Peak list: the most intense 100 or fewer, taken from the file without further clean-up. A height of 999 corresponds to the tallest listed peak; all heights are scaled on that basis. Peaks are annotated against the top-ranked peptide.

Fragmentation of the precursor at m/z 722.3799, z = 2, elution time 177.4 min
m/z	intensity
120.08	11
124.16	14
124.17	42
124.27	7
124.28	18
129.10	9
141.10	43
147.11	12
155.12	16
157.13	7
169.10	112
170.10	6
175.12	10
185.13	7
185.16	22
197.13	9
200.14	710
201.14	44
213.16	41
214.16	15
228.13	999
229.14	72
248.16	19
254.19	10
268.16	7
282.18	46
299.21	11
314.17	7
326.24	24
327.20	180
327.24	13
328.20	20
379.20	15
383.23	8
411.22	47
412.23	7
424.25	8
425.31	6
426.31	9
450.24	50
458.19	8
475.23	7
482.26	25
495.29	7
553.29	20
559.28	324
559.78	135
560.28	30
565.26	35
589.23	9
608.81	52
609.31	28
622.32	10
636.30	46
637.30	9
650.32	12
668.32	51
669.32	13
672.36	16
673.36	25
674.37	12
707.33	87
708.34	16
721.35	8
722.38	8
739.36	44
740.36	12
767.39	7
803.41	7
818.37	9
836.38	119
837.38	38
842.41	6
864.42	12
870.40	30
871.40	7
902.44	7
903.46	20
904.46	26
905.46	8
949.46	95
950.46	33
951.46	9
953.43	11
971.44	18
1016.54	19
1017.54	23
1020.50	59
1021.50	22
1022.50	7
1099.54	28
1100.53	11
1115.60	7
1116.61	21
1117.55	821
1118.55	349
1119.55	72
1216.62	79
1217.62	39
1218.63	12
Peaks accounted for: 129.10 y1-H2O, 141.10 internal PA-CO, 147.11 y1, 157.13 internal AI-CO, 169.10 internal PA, 170.10 internal PA isotope, 185.13 internal AI, 185.16 internal LV-CO, 197.13 internal VP, 200.14 a2, 201.14 a2 isotope, 213.16 internal LV, 214.16 internal LV isotope, 228.13 b2, 229.14 b2 isotope, 248.16 y2, 268.16 internal VPA, 282.18 internal PAI, 299.21 a3, 314.17 internal AIE, 327.20 b3, 328.20 b3 isotope, 379.20 y3, 411.22 internal PAIE, 412.23 internal PAIE isotope, 424.25 b4, 450.24 y4, 475.23 y9^2+, 482.26 internal PAIEA, 495.29 b5, 553.29 internal PAIEAA, 559.28 y11^2+, 559.78 y11^2+ isotope, 560.28 y11^2+ 2nd isotope, 565.26 y5, 608.81 y12^2+, 609.31 y12^2+ isotope, 636.30 y6, 637.30 y6 isotope, 707.33 y7, 708.34 y7 isotope, 722.38 parent^2+, 818.37 y8-H2O, 836.38 y8, 837.38 y8 isotope, 949.46 y9, 950.46 y9 isotope, 1020.50 y10, 1021.50 y10 isotope, 1022.50 y10 2nd isotope, 1099.54 y11-H2O, 1100.53 y11-NH3, 1117.55 y11, 1118.55 y11 isotope, 1119.55 y11 2nd isotope, 1216.62 y12, 1217.62 y12 isotope, 1218.63 y12 2nd isotope
Best candidate: [Carbamidomethyl]-GLVPAIEAADAMTK
Assignment confidence: 0.70
Measured neutral mass: 1442.745 Da

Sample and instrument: Experimental condition: organism: Synechococcus; treatment: cyanophage infection. Proteins were digested with trypsin. Measured on Q Exactive (HCD).